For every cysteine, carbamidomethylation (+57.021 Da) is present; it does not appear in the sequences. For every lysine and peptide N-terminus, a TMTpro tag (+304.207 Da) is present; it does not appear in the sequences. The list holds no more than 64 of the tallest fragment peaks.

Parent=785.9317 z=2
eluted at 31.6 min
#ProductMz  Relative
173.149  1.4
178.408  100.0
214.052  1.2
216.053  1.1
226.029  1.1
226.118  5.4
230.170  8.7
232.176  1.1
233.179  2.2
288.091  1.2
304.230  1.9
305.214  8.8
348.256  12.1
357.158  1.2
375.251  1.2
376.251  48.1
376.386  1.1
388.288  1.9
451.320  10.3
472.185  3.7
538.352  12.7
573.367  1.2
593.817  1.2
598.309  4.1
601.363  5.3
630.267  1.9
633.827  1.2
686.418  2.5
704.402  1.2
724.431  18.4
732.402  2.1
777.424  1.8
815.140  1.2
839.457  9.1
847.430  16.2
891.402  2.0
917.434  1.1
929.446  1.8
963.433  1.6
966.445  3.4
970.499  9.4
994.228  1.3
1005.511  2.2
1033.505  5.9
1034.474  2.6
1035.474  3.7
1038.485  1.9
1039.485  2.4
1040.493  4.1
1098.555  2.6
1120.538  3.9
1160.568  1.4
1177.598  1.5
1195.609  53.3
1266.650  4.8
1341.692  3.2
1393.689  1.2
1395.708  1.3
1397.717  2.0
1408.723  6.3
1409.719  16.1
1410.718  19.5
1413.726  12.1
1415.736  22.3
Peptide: APQMDWSK - 99%
Modified residues: only the fixed ones | Elemental formula: C58[13C]14H113N13[15N]4O19S | Mass error: +1.1 ppm | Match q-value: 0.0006 | Protein: Na(+)/H(+) exchange regulatory cofactor NHE-RF1 (NHERF1, O14745) | Taxon: Homo sapiens | Measured neutral mass: 1569.849 Da
Explained peaks:
internal-PQ 226.12
whole tag 305.21
a1 348.26
internal-PQM 357.16
b1 376.25
y1 451.32
internal-PQMD 472.19
y2 538.35
a3 573.37
y7(2+) 598.31
b3 601.36
y3 724.43
b4 732.40
prec-NH3(2+) 777.42
y4 839.46
b5 847.43
y5 970.50
a6 1005.51
b6 1033.51
y6 1098.56
b7 1120.54
y7-H2O 1177.60
y7 1195.61

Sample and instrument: The material is from Homo sapiens. Recorded for this sample: strain: HCT116; material: cell lysate; extract: soluble fraction after 48-58 °C heat gradient; multiplexed treatments: water control, O-acetyl-ADP-ribose, ADP-ribose, nicotinamide, NAD, AMP (1 mM each). Proteolysis was carried out with trypsin. Acquired on Orbitrap Fusion Lumos with HCD.